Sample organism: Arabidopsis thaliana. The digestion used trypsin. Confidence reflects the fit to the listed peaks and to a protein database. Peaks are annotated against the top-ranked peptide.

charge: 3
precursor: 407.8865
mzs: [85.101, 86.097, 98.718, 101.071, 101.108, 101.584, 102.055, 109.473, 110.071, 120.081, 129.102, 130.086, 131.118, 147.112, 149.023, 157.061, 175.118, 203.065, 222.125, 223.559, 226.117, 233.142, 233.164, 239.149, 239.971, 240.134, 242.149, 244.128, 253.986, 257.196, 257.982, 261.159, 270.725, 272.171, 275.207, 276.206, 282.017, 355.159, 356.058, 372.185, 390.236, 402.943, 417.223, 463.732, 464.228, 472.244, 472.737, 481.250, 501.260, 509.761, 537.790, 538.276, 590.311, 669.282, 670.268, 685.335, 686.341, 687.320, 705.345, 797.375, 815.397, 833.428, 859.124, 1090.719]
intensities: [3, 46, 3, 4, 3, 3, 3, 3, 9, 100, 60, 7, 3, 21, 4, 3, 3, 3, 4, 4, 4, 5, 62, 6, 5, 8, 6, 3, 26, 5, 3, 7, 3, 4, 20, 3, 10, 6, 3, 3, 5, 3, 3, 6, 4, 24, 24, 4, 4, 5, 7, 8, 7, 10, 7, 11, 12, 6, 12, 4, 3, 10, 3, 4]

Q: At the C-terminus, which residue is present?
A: K, lysine.

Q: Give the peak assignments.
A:
m/z 86.10: L/I immonium
m/z 101.07: Q immonium
m/z 101.11: K immonium
m/z 102.06: E immonium
m/z 120.08: F immonium
m/z 129.10: y1-H2O
m/z 130.09: y1-NH3
m/z 147.11: y1
m/z 233.16: a2
m/z 242.15: internal IQ
m/z 244.13: internal KD
m/z 257.20: y2-H2O
m/z 261.16: b2
m/z 275.21: y2
m/z 372.19: b3-NH3
m/z 390.24: y3
m/z 417.22: y7²⁺
m/z 472.24: y8-H2O²⁺
m/z 472.74: y8-NH3²⁺
m/z 481.25: y8²⁺
m/z 501.26: y4-H2O
m/z 537.79: y9²⁺
m/z 538.28: b9²⁺
m/z 590.31: y5
m/z 686.34: b6-NH3
m/z 687.32: y6-H2O
m/z 705.35: y6
m/z 815.40: b7-NH3
m/z 833.43: y7

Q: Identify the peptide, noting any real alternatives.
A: FIQKDAEDKK
Reliability: 99%